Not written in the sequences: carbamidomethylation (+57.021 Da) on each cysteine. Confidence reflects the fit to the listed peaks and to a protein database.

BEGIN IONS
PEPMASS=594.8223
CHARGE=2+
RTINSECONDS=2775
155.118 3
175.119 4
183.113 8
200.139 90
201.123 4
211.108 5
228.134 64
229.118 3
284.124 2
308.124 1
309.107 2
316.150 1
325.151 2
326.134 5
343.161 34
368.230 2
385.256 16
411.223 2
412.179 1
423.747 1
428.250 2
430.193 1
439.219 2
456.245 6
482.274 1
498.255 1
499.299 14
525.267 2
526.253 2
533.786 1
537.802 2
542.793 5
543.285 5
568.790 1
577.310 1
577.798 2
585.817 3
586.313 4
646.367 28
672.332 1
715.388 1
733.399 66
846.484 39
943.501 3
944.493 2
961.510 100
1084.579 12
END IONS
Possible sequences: {"NLDLSFNPLR": "99%"}
Modifications: none
Molecular formula: C53H85N15O16
Calculated mass: 1187.6299 Da
Intensity explained: 92%
Observed mass: 1187.630 Da
Residues whose order the peaks leave open: P8-L9
Identified fragments: 175.119 = y1 | 183.113 = LS-H2O internal | 200.139 = a2 | 201.123 = LS internal | 211.108 = b2-NH3 | 228.134 = b2 | 229.118 = LD internal | 316.150 = DLS internal | 325.151 = b3-H2O | 326.134 = b3-NH3 | 343.161 = b3 | 368.230 = y3-NH3 | 385.256 = y3 | 423.747 = y7(2+) | 428.250 = a4 | 439.219 = b4-NH3 | 456.245 = b4 | 482.274 = y4-NH3 | 499.299 = y4 | 525.267 = b5-H2O | 526.253 = b5-NH3 | 537.802 = y9(2+) | 585.817 = precursor-H2O(2+) | 586.313 = precursor-NH3(2+) | 646.367 = y5 | 672.332 = b6-H2O | 715.388 = y6-H2O | 733.399 = y6 | 846.484 = y7 | 943.501 = y8-H2O | 961.510 = y8

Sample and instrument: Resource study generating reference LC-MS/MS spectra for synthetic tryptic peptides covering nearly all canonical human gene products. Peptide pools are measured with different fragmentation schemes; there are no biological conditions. The sample: run type: standard. The experiment used HCD for fragmentation. Sample: chemically synthesised peptides.